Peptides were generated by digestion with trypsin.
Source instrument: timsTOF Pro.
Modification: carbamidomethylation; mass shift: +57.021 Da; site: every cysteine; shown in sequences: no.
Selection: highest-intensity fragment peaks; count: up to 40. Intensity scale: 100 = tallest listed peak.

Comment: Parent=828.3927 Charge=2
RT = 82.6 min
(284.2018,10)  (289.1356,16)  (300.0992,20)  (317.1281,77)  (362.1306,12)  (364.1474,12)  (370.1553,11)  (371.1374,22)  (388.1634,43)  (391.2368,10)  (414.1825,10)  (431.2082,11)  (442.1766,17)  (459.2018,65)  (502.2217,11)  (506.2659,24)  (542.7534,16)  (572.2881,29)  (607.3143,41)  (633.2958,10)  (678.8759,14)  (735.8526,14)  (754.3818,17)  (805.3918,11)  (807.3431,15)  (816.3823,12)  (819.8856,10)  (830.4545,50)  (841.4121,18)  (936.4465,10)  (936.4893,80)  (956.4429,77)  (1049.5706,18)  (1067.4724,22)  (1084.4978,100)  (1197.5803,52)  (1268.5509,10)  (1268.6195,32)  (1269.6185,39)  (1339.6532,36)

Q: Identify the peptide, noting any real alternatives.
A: NAMAALQDSFTDLMK [almost certain, 99%]

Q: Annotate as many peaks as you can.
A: 391.2368 y3; 506.2659 y4; 607.3143 y5; 754.3818 y6; 841.4121 y7; 956.4429 y8; 1084.4978 y9; 542.7534 y9++; 1197.5803 y10; 1268.6195 y11; 1339.6532 y12; 735.8526 y13++; 317.1281 b3; 388.1634 b4; 459.2018 b5; 572.2881 b6; 1067.4724 y9-NH3; 300.0992 b3-NH3; 370.1553 b4-H2O; 371.1374 b4-NH3; 442.1766 b5-NH3; 289.1356 a3; 431.2082 a5; 819.8856 parent-NH3++; 364.1474 internal FTD; 1269.6185 y11 iso1

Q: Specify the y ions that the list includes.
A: y3, y4, y5, y6, y7, y8, y9, y10, y11, y12 and y13.

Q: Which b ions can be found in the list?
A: b3, b4, b5 and b6.

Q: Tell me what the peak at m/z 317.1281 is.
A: What appears at m/z 317.1281 is b3, namely the first 3 residues (NAM), charge 1+.